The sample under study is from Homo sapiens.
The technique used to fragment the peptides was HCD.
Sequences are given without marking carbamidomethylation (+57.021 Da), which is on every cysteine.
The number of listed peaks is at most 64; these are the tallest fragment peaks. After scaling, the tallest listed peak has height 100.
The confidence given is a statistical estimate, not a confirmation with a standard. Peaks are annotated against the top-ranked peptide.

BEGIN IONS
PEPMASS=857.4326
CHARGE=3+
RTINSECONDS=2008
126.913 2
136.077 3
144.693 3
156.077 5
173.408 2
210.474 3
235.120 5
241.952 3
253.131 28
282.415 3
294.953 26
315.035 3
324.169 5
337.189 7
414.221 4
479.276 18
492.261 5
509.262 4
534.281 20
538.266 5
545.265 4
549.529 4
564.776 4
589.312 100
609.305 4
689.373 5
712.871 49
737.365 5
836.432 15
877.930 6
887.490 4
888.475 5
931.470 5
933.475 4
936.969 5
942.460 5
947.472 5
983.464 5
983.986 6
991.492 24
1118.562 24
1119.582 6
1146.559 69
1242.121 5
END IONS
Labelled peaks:
156.077 → y1+
253.131 → y2+
324.169 → y3+
492.261 → y5+
589.312 → y6+
887.490 → y9+
712.871 → y14++
479.276 → b4+
337.189 → b6++
931.470 → b8+
1146.559 → b10+
877.930 → b16++
991.492 → b18++
235.120 → y2-H2O+
564.776 → b10-H2O++
1118.562 → a10+
538.266 → int. PPQSQ
609.305 → int. PPQSQA
Assignment: RPPQPPEESQPPQSQAQVPPAAPH - 0.90
Calculated monoisotopic mass: 2569.2673 Da
Error: +3.4 ppm
Share of listed intensity explained: 70%
Source protein: Serine/threonine-protein kinase PLK2 (PLK2, Q9NYY3)
Observed mass: 2569.276 Da